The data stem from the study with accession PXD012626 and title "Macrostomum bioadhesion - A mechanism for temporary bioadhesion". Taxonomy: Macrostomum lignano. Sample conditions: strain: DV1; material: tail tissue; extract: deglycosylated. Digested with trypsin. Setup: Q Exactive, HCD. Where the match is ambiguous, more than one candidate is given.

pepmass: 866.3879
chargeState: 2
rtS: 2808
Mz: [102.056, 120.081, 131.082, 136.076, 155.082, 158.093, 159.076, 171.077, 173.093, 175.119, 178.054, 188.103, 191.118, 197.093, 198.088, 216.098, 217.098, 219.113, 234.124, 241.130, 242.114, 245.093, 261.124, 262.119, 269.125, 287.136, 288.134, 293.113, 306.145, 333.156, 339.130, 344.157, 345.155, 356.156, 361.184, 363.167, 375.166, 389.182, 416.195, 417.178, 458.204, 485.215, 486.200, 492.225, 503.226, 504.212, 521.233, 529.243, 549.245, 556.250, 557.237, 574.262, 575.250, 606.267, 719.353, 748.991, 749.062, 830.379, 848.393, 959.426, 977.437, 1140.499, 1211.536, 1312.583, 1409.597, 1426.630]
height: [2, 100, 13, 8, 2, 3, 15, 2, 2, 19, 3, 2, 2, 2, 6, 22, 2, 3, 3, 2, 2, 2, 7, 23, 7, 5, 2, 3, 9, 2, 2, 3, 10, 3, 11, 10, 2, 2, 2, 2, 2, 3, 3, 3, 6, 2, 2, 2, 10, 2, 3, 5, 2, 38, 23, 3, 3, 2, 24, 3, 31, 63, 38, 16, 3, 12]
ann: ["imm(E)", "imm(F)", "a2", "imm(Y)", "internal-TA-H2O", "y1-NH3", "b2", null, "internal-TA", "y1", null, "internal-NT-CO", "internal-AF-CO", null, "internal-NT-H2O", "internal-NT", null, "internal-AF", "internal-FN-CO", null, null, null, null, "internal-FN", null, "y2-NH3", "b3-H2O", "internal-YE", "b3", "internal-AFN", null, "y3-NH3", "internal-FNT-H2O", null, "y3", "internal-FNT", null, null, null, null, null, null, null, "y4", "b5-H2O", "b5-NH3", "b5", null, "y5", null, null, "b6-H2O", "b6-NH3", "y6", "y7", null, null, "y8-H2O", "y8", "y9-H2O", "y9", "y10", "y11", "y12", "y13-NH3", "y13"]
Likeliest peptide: SAFNTAYEELGGMGER
Match probability: 0.99
Competing matches: none close
Modified residues: none
Calculated monoisotopic mass: 1730.7570 Da
Matched intensity: 90%
Observed mass: 1730.761 Da